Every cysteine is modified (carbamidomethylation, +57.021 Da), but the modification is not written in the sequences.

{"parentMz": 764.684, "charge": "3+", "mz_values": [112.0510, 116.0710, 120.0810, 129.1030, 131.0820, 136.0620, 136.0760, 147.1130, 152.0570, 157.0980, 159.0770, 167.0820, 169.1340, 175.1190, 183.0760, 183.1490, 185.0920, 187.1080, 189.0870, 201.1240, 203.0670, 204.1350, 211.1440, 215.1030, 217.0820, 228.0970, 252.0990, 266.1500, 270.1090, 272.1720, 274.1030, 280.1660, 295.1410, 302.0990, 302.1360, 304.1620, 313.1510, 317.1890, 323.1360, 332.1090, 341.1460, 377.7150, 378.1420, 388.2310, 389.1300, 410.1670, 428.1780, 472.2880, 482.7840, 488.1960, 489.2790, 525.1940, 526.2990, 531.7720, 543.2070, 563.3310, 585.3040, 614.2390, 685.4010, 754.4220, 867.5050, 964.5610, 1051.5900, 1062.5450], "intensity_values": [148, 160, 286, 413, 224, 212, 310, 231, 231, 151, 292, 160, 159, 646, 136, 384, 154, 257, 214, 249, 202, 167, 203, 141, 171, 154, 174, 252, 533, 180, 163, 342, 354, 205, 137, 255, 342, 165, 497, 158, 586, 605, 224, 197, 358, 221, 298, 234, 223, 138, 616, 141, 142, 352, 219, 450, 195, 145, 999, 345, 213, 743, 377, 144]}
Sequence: (-17.03)-QASASDADVSDISPLS(+79.97)PVTAAAR
Est. probability: 0.99
Alternative assignments: nothing close
PTMs: cyclisation to pyroglutamate on the N-terminus and phosphorylation on S16
Chemical formula: C92H151N26O40P
Matched intensity: 69%
Cleavages seen: 11 of 22
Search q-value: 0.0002
Source protein: mitogen-activated protein kinase kinase (os-5, V5IQK3)
Location: 331-353
Taxon: Neurospora crassa
Fragment ions: int. AS-CO at 131.0820, int. SP-CO at 157.0980, int. AS at 159.0770, int. SP-H2O at 167.0820, y1 at 175.1190, b2 at 183.0760, int. PL-CO at 183.1490, int. SP at 185.0920, int. VS at 187.1080, int. IS at 201.1240, int. SD at 203.0670, int. PL at 211.1440, int. DV at 215.1030, b3-H2O at 252.0990, b3 at 270.1090, int. ASD at 274.1030, int. DAD at 302.0990, int. DVS at 302.1360, a4 at 313.1510, b4-H2O at 323.1360, b4 at 341.1460, y8-H3PO4^2+ at 377.7150, int. PLS(+79.97) at 378.1420, y4 at 388.2310, int. SDAD at 389.1300, b5-H2O at 410.1670, b5 at 428.1780, y10-H3PO4^2+ at 482.7840, y5 at 489.2790, b6-H2O at 525.1940, y11-H3PO4^2+ at 526.2990, y10^2+ at 531.7720, b6 at 543.2070, b7 at 614.2390, y7 at 685.4010, y8-H3PO4 at 754.4220, y9-H3PO4 at 867.5050, y10-H3PO4 at 964.5610, y11-H3PO4 at 1051.5900, y10 at 1062.5450

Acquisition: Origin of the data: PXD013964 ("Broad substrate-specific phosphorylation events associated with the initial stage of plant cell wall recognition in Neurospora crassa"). This one is from Neurospora crassa. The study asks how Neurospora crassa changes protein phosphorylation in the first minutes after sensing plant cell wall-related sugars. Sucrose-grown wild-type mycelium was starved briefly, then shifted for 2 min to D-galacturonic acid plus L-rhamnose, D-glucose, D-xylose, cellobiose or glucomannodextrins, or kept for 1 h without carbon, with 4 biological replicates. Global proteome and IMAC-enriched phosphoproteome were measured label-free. Sample details: strain: FGSC 2489; genotype: wild type; medium: Vogel's salts, pre-grown on 2% sucrose; treatment: glucomannodextrins; dose: 2 mM; time: 2 minute; extract: IMAC phosphopeptide enrichment. Proteolysis: trypsin. Instrument = Q Exactive.